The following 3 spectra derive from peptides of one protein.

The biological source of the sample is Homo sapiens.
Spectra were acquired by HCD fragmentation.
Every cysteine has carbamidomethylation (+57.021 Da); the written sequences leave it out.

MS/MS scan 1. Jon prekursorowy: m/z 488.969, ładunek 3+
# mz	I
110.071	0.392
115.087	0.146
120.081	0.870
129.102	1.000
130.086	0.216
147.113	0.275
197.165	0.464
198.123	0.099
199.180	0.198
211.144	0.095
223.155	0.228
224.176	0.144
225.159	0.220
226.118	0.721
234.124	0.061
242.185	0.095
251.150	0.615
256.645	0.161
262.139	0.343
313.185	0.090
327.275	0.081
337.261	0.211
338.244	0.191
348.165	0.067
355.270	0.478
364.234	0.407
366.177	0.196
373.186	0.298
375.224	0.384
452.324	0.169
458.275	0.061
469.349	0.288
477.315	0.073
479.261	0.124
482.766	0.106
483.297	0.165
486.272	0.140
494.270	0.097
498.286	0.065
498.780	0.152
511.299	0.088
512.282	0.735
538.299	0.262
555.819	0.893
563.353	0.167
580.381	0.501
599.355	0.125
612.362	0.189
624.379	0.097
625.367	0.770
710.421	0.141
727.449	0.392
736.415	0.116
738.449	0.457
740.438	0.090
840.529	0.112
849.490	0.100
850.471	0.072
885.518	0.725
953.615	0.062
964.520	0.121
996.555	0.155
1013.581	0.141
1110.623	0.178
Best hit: KLLPQFLLHLDK
How sure: 99%
Competing matches: none
Peaks accounted for: 110.071 is H immonium; 120.081 is F immonium; 129.102 is y1-H2O; 130.086 is y1-NH3; 147.113 is y1; 198.123 is int(PQ-CO); 211.144 is int(LP); 223.155 is int(LH-CO); 224.176 is b2-H2O; 225.159 is b2-NH3; 226.118 is int(PQ); 242.185 is b2; 251.150 is int(LH); 256.645 is y4++; 262.139 is y2; 313.185 is y5++; 327.275 is a3; 337.261 is b3-H2O; 338.244 is b3-NH3; 355.270 is b3; 364.234 is int(LLH); 366.177 is int(HLD); 373.186 is int(PQF); 375.224 is y3; 452.324 is b4; 477.315 is b8++; 479.261 is int(LHLD); 483.297 is precursor-NH3+++; 486.272 is int(LPQF); 494.270 is y4-H2O; 498.286 is y8-H2O++; 498.780 is y8-NH3++; 511.299 is int(FLLH); 512.282 is y4; 555.819 is y9++; 563.353 is b5-NH3; 580.381 is b5; 599.355 is int(PQFLL); 612.362 is y10++; 625.367 is y5; 710.421 is b6-NH3; 727.449 is b6; 736.415 is int(PQFLLH); 738.449 is y6; 840.529 is b7; 885.518 is y7; 953.615 is b8; 996.555 is y8-NH3; 1013.581 is y8; 1110.623 is y9

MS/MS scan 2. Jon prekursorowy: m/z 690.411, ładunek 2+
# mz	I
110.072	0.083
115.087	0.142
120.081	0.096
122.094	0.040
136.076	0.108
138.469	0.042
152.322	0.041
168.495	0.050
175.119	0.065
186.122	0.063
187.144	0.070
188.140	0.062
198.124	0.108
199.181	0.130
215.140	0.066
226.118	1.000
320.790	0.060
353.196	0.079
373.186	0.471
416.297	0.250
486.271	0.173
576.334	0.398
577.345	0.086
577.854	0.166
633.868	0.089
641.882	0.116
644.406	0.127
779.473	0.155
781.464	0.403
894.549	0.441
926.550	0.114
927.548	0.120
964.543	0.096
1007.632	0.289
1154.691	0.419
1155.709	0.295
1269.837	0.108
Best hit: PQFLLHLDKIR
How sure: 99%
Competing matches: none
Peaks accounted for: 110.072 is H immonium; 120.081 is F immonium; 175.119 is y1; 198.124 is a2; 226.118 is b2; 373.186 is b3; 416.297 is y3; 486.271 is b4; 577.854 is y9++; 641.882 is y10++; 644.406 is y5; 781.464 is y6; 894.549 is y7; 1007.632 is y8; 1154.691 is y9

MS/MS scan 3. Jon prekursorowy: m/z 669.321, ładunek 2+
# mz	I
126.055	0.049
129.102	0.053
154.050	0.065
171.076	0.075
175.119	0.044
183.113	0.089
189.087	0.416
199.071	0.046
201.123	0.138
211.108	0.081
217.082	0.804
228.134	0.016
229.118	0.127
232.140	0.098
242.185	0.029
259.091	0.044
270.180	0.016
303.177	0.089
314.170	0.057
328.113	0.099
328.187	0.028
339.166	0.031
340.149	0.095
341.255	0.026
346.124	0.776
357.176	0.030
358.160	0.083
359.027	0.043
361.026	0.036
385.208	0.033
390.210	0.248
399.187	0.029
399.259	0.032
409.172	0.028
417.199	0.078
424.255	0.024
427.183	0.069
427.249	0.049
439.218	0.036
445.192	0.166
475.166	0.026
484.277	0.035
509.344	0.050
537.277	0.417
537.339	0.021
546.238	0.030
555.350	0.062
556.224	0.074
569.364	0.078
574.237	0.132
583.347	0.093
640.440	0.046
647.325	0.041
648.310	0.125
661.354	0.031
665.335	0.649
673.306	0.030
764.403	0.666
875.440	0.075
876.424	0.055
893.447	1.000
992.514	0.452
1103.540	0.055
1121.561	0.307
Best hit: SEEVEVQFSAGR
How sure: 99%
Competing matches: none
Peaks accounted for: 175.119 is y1; 189.087 is a2; 199.071 is b2-H2O; 201.123 is int(EV-CO); 211.108 is int(EV-H2O); 217.082 is b2; 228.134 is int(VQ); 229.118 is int(EV); 232.140 is y2; 259.091 is int(EE); 303.177 is y3; 328.113 is b3-H2O; 328.187 is int(VEV); 339.166 is int(EVQ-H2O); 340.149 is int(EEV-H2O); 346.124 is b3; 357.176 is int(EVQ); 358.160 is int(EEV); 390.210 is y4; 417.199 is a4; 427.183 is b4-H2O; 445.192 is b4; 537.277 is y5; 546.238 is a5; 556.224 is b5-H2O; 574.237 is b5; 647.325 is y6-H2O; 648.310 is y6-NH3; 665.335 is y6; 673.306 is b6; 764.403 is y7; 875.440 is y8-H2O; 876.424 is y8-NH3; 893.447 is y8; 992.514 is y9; 1103.540 is y10-H2O; 1121.561 is y10

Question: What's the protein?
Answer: Carnosine N-methyltransferase (CARNMT1, Q8N4J0).

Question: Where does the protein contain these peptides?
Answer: SEEVEVQFSAGR (25-36), KLLPQFLLHLDK (100-111), PQFLLHLDKIR (103-113).

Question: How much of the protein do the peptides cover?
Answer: 26 of 409 residues; coverage 6%.